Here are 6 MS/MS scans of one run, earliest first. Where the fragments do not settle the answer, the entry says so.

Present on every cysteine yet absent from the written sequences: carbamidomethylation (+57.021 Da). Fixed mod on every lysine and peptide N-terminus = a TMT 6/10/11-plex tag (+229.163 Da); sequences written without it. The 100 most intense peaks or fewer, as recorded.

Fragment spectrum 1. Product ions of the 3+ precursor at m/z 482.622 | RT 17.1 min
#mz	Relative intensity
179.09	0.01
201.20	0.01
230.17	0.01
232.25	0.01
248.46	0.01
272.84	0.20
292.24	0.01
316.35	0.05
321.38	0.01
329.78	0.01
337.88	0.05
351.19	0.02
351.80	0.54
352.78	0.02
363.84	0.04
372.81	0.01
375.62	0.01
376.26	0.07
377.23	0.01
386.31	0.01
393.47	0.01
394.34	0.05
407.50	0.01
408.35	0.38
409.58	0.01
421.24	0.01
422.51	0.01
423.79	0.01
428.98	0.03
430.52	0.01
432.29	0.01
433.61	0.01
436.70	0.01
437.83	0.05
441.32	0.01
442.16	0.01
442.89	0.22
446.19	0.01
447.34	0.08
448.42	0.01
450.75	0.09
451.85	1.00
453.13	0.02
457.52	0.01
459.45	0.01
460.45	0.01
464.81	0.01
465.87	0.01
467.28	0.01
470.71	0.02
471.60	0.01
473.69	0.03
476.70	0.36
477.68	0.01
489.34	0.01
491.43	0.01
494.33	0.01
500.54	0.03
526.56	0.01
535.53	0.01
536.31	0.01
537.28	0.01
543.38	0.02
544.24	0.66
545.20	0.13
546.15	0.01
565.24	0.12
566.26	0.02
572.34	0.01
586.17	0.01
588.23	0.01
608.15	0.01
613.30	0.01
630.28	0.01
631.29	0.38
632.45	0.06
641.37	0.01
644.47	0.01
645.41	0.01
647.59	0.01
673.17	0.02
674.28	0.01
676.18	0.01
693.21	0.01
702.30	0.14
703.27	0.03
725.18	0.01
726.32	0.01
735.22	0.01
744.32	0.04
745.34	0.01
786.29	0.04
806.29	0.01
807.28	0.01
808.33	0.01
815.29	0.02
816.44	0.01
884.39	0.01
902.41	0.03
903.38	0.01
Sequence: TYAHLSPAK - 99%
Bond coverage: 6 of 8
From protein: Lipolysis-stimulated lipoprotein receptor (LSR, Q86X29)
Location: 327-335
Peptide ends: one end was not made by the enzyme
Order taken from the database: T1-A3
Peak identities: 272.84 y(3)++, 316.35 y(4)++, 351.80 b(4)++, 363.84 y(5)-H2O++, 376.26 y(1)+, 377.23 y(1)+ iso1, 408.35 b(5)++, 442.89 b(6)-H2O++, 447.34 y(2)+, 448.42 y(2)+ iso1, 451.85 b(6)++, 544.24 y(3)+, 545.20 y(3)+ iso1, 565.24 b(3)+, 566.26 b(3)+ iso1, 631.29 y(4)+, 632.45 y(4)+ iso1, 702.30 b(4)+, 703.27 b(4)+ iso1, 744.32 y(5)+, 745.34 y(5)+ iso1, 815.29 b(5)+, 816.44 b(5)+ iso1, 902.41 b(6)+, 903.38 b(6)+ iso1

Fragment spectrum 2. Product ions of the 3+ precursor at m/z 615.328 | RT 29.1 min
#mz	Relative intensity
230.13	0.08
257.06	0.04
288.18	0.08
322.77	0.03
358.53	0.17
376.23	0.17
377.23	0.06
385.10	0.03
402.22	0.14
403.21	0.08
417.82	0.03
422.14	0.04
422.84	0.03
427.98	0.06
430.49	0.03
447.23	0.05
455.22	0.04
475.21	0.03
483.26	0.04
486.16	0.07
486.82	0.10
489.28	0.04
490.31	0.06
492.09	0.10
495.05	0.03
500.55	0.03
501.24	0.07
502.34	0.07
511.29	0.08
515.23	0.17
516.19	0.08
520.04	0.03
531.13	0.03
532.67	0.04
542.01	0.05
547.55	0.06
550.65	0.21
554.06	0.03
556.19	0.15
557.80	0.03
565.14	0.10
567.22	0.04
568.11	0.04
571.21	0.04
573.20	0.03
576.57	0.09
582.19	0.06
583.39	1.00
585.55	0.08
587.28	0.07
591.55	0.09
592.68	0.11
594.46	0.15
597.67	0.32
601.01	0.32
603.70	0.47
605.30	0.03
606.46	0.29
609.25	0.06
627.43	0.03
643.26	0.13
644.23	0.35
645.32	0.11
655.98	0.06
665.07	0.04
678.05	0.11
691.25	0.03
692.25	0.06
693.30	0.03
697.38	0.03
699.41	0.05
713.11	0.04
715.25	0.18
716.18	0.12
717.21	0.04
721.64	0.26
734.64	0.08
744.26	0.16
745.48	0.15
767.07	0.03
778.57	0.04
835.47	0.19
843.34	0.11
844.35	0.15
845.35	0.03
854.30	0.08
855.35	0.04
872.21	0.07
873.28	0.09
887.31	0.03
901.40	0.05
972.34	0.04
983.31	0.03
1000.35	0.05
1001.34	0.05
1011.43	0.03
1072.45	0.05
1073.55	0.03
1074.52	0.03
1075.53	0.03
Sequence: EDGLAQQ(+0.98)QTQLNLR - 40%; else EDGLAQ(+0.98)QQTQLNLR - 35%; else EDGLAQQQ(+0.98)TQLNLR - 15%
From protein: Fatty acid synthase (FASN, P49327)
Location: 2207-2220
Peak identities, taking the likeliest candidate: 288.18 y(2)+, 385.10 y(3)-NH3+, 402.22 y(3)+, 486.82 b(7)++, 501.24 y(8)++, 515.23 y(4)+, 531.13 b(3)+, 550.65 b(8)++, 556.19 y(9)-H2O++, 565.14 y(9)++, 601.01 y(10)++ or b(9)++, 643.26 y(5)+, 644.23 b(4)+, 645.32 b(4)+ iso1, 715.25 b(5)+, 721.64 b(11)++, 744.26 y(6)+, 835.47 b(13)++, 843.34 b(6)+, 972.34 b(7)+

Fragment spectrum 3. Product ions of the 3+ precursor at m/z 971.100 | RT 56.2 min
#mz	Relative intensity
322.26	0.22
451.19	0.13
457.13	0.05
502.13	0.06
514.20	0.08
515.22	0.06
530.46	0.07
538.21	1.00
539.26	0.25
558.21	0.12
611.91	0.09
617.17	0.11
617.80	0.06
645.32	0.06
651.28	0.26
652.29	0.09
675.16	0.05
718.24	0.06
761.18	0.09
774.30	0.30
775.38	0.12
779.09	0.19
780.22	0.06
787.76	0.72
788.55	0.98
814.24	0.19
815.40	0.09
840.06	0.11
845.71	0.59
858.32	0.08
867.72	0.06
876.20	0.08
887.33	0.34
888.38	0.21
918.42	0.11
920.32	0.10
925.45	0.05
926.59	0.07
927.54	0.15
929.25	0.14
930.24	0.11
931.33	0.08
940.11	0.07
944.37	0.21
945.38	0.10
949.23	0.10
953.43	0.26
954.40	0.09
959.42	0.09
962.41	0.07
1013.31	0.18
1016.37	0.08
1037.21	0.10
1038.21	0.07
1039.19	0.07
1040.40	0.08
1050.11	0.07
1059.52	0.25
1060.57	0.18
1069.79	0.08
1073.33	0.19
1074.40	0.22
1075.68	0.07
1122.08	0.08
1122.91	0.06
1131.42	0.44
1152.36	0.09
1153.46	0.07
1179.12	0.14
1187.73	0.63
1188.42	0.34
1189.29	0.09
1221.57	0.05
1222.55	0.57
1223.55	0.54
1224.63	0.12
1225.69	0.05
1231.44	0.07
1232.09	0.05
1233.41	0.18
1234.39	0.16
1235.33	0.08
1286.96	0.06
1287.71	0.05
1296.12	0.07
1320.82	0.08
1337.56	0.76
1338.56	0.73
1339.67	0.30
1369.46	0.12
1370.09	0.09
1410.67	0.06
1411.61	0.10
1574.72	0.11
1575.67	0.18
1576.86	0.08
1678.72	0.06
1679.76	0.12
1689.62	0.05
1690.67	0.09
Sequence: TVQSELGDYDPDECGSDYISEFR - 99%
Bond coverage: 18 of 22
From protein: Band 4.1-like protein 3 (EPB41L3, Q9Y2J2)
Location: 232-254
Peptide ends: one end was not made by the enzyme
Order taken from the database: T1-Q3, P11-E13
Peak identities: 322.26 y(2)+, 451.19 y(3)+, 538.21 y(4)+, 539.26 y(4)+ iso1, 558.21 b(3)+, 611.91 b(9)++, 617.17 y(10)++ or a(4)+, 645.32 b(4)+, 651.28 y(5)+, 652.29 y(5)+ iso1, 774.30 b(5)+, 787.76 y(13)++, 814.24 y(6)+, 815.40 y(6)+ iso1, 840.06 b(13)++, 845.71 y(14)++, 887.33 b(6)+, 888.38 b(6)+ iso1, 920.32 b(14)++, 929.25 y(7)+, 944.37 b(7)+, 945.38 b(7)+ iso1, 1013.31 y(17)++, 1016.37 y(8)+, 1040.40 b(17)-H2O++, 1059.52 b(8)+, 1060.57 b(8)+ iso1, 1069.79 y(18)++, 1073.33 y(9)+, 1122.08 b(18)-H2O++, 1131.42 b(18)++, 1187.73 b(19)++, 1222.55 b(9)+, 1223.55 b(9)+ iso1, 1233.41 y(10)+, 1234.39 y(10)+ iso1, 1337.56 b(10)+, 1338.56 b(10)+ iso1, 1369.46 b(22)++, 1574.72 y(13)+, 1678.72 b(13)+, 1689.62 y(14)+

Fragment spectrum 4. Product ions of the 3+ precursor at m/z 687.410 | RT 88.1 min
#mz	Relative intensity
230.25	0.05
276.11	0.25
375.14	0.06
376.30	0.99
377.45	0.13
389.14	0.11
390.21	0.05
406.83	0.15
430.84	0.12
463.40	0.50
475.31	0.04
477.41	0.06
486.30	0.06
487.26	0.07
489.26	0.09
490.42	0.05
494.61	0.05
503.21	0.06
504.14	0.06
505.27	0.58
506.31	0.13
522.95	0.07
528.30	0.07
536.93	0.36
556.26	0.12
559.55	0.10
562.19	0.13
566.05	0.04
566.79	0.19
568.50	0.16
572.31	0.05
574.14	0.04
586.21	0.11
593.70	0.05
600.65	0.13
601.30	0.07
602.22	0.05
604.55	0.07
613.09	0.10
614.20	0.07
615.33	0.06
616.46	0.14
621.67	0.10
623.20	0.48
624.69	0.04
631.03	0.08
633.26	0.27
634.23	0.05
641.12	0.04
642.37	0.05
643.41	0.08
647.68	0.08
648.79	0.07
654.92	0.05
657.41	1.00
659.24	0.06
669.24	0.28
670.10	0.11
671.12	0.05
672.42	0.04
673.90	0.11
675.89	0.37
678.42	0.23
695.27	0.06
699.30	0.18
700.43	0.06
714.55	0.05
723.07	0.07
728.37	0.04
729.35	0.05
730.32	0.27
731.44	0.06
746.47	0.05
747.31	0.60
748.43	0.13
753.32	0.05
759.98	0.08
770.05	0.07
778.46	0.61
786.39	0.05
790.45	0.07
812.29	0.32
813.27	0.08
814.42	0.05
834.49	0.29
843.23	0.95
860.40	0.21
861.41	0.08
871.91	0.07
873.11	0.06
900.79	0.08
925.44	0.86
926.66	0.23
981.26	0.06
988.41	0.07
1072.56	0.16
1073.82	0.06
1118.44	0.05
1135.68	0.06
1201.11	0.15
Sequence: ELNILIFQLNQEK - 99%
Bond coverage: 10 of 12
From protein: Mitogen-activated protein kinase kinase kinase 21 (MAP3K21, Q5TCX8)
Location: 478-490
Order taken from the database: E1-N3
Peak identities: 376.30 y(1)+, 377.45 y(1)+ iso1, 406.83 b(5)++, 430.84 y(5)++, 463.40 b(6)++, 487.26 y(2)-H2O+, 505.27 y(2)+, 506.31 y(2)+ iso1, 536.93 b(7)++, 568.50 y(7)++, 586.21 b(3)+, 600.65 b(8)++, 633.26 y(3)+, 634.23 y(3)+ iso1, 657.41 b(9)++, 699.30 b(4)+, 700.43 b(4)+ iso1, 730.32 y(4)-NH3+, 731.44 y(4)-NH3+ iso1, 747.31 y(4)+, 748.43 y(4)+ iso1, 778.46 b(11)++, 812.29 b(5)+, 813.27 b(5)+ iso1, 843.23 b(12)++, 860.40 y(5)+, 861.41 y(5)+ iso1, 925.44 b(6)+, 988.41 y(6)+, 1072.56 b(7)+, 1135.68 y(7)+

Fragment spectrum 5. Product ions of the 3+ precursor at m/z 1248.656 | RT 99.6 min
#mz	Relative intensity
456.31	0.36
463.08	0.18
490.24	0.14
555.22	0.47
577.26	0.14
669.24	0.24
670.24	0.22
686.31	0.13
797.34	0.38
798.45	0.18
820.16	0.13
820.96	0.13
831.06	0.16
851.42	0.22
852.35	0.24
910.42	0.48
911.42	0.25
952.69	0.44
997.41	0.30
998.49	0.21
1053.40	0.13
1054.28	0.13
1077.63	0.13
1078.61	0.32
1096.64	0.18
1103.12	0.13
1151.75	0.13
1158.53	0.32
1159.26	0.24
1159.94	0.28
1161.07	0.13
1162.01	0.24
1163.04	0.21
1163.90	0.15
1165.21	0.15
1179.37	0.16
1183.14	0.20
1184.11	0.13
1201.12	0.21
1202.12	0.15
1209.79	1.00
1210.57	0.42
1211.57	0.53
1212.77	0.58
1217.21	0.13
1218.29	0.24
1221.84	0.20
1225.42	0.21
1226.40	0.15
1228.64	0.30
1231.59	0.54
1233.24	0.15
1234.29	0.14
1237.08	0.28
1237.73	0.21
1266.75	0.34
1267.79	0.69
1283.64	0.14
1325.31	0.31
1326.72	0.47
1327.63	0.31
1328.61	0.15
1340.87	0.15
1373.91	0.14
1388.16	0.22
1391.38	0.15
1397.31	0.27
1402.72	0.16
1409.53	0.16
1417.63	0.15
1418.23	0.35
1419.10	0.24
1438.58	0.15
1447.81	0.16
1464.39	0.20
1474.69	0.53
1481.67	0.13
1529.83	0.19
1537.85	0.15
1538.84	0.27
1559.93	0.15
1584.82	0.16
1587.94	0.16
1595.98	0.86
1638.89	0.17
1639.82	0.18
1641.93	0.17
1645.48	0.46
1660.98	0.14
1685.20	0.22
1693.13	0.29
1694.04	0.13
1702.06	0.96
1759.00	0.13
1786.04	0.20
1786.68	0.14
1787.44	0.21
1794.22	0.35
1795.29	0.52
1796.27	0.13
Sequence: no confident match

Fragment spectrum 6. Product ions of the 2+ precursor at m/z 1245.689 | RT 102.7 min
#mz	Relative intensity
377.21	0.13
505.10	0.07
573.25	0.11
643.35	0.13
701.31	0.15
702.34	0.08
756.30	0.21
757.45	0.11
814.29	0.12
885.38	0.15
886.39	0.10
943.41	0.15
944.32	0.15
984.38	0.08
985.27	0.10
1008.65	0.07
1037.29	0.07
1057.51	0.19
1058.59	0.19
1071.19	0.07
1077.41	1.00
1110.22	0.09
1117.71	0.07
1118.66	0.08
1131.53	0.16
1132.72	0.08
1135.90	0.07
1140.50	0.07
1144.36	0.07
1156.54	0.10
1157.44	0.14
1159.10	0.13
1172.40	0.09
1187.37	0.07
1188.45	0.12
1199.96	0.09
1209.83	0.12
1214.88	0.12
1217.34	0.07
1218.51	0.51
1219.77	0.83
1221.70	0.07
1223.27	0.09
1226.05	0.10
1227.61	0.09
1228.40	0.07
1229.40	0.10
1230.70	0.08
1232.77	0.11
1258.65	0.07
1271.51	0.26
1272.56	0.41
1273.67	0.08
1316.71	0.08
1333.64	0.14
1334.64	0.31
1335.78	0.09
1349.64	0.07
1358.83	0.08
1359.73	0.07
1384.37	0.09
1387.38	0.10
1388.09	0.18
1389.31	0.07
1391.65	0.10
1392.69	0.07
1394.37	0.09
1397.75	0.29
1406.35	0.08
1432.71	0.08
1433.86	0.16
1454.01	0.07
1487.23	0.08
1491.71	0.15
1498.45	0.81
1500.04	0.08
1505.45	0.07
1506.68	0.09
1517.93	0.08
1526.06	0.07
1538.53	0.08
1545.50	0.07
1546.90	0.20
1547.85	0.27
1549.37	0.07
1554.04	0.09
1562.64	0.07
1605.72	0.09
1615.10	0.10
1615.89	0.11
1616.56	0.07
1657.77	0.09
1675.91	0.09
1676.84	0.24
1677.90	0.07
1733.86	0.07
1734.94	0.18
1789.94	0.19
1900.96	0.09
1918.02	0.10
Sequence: FPVQLEN(+0.98)VDSFVELGQVALR - 90%
Bond coverage: 13 of 19
From protein: Nicastrin (NCSTN, Q92542)
Location: 352-371
Order taken from the database: P2-V3, G15-R20
Peak identities: 377.21 b(1)+, 573.25 b(3)+, 643.35 y(6)+, 701.31 b(4)+, 702.34 b(4)+ iso1, 756.30 y(7)+, 757.45 y(7)+ iso1, 814.29 b(5)+, 885.38 y(8)+, 886.39 y(8)+ iso1, 943.41 b(6)+, 984.38 y(9)+, 1057.51 y(19)++, 1131.53 y(10)+, 1132.72 y(10)+ iso1, 1140.50 b(8)-NH3+, 1157.44 b(8)+, 1218.51 y(11)+, 1272.56 b(9)+, 1273.67 b(9)+ iso1, 1333.64 y(12)+, 1432.71 y(13)+, 1506.68 b(11)+, 1547.85 y(14)+, 1605.72 b(12)+, 1676.84 y(15)+, 1677.90 y(15)+ iso1, 1734.94 b(13)+, 1789.94 y(16)+, 1900.96 y(17)-NH3+, 1918.02 y(17)+

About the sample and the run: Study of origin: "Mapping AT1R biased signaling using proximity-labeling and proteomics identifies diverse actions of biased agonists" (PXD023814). In terms of species, the sample is from Homo sapiens. Sample conditions: material: cells (streptavidin-enriched proximity-labeled proteins); genotype: doxycycline-inducible AT1R-APEX overexpression; extract: biotin-streptavidin enrichment; method: TMT multiplexed labeling, Orbitrap. Proteolytic enzyme: trypsin. Fragmentation = CID. Fragment tolerance: 0.5 m/z.